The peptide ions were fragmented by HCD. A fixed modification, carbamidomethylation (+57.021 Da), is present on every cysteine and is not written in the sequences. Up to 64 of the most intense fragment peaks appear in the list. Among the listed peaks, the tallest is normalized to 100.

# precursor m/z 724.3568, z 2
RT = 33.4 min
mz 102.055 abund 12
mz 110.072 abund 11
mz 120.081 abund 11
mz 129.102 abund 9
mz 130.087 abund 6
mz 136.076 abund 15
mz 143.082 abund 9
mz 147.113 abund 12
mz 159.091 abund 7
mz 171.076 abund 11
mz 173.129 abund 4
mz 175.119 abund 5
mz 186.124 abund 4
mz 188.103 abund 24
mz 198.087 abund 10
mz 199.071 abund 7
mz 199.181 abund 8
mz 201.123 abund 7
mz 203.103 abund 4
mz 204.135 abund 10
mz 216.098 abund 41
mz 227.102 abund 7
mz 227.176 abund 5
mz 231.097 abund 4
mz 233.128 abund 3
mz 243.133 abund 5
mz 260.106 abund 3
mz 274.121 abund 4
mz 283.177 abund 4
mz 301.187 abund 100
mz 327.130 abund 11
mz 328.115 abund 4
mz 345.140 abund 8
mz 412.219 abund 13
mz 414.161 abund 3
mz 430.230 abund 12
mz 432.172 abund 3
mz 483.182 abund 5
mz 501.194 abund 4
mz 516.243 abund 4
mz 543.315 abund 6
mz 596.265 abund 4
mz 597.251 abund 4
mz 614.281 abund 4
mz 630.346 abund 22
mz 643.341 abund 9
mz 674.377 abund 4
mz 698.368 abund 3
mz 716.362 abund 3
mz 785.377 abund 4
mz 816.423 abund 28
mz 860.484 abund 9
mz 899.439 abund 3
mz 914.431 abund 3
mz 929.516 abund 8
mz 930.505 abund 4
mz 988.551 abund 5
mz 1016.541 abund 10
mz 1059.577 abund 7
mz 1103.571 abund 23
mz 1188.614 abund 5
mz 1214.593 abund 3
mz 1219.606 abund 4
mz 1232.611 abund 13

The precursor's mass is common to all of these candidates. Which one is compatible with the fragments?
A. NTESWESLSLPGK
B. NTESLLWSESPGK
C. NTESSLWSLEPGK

Chosen: C (NTESSLWSLEPGK).

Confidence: confident
Labelled peaks:
147.113	y1+
204.135	y2+
301.187	y3+
430.230	y4+
543.315	y5+
630.346	y6+
816.423	y7+
929.516	y8+
1016.541	y9+
1103.571	y10+
1232.611	y11+
216.098	b2+
345.140	b3+
432.172	b4+
129.102	y1-H2O+
130.087	y1-NH3+
186.124	y2-H2O+
283.177	y3-H2O+
412.219	y4-H2O+
198.087	b2-H2O+
199.071	b2-NH3+
327.130	b3-H2O+
328.115	b3-NH3+
414.161	b4-H2O+
501.194	b5-H2O+
614.281	b6-H2O+
188.103	a2+
173.129	internal-SL-CO
201.123	internal-SL
203.103	internal-TE-CO
227.102	internal-EP
231.097	internal-TE
243.133	internal-LE
274.121	internal-WS
516.243	internal-WSLE
102.055	imm. E
159.091	imm. W